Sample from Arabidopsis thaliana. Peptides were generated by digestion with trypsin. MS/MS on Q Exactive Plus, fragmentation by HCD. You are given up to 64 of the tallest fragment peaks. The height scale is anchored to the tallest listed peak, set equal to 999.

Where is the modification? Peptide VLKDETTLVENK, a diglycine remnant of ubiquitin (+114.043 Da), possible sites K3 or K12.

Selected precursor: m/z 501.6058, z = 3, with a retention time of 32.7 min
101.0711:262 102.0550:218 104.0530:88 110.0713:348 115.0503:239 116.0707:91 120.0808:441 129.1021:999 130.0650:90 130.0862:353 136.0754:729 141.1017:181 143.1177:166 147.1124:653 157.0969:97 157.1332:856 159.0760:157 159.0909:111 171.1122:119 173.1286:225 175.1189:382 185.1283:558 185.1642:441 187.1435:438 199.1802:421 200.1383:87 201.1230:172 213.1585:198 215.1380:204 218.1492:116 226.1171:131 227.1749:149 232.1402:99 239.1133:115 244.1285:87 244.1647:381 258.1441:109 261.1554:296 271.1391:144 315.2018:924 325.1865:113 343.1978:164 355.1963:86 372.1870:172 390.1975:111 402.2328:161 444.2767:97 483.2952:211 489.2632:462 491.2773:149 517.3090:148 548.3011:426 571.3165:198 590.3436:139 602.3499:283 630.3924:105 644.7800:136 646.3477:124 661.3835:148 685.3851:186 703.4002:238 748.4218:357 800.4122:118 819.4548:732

It is on K3, making the peptide VLK(+114.04)DETTLVENK. The signal assigned to y1 at 147.1124, y4 at 489.2632 and y5 at 602.3499 is compatible with K3 and not with K12.

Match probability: 99%
Assigned peaks: 102.0550 [E immonium]; 129.1021 [y1-H2O]; 130.0862 [y1-NH3]; 147.1124 [y1]; 185.1642 [a2]; 213.1585 [b2]; 244.1285 [y2-NH3]; 261.1554 [y2]; 343.1978 [y6-H2O(2+)]; 372.1870 [y3-H2O]; 390.1975 [y3]; 489.2632 [y4]; 548.3011 [b9-H2O(2+)]; 602.3499 [y5]; 685.3851 [y6-H2O]; 703.4002 [y6]; 800.4122 [b6]